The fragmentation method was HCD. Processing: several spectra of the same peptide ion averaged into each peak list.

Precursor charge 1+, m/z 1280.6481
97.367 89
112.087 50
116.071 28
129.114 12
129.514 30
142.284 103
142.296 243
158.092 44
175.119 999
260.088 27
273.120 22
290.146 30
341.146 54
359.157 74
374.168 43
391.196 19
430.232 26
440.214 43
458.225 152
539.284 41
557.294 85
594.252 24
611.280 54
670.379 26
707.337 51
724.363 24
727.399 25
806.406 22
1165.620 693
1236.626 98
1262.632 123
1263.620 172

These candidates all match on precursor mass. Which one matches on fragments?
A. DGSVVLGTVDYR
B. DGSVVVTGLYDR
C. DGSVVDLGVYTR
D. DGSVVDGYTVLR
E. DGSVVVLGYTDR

E; DGSVVVLGYTDR. Ion matches (b and y): 5 for A, 8 for B, 5 for C, 5 for D and 12 for E.

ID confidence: confident, 99%
Fragment annotation: imm R-NH3 at 112.087 | imm R at 129.114 | y1 at 175.119 | b3 at 260.088 | y2 at 290.146 | b4 at 359.157 | y3 at 391.196 | a5 at 430.232 | b5 at 458.225 | b6-H2O at 539.284 | b6 at 557.294 | y5 at 611.280 | b7 at 670.379 | y6-NH3 at 707.337 | y6 at 724.363 | b8 at 727.399 | y7-NH3 at 806.406 | y11 at 1165.620 | precursor-H2O at 1262.632 | precursor-NH3 at 1263.620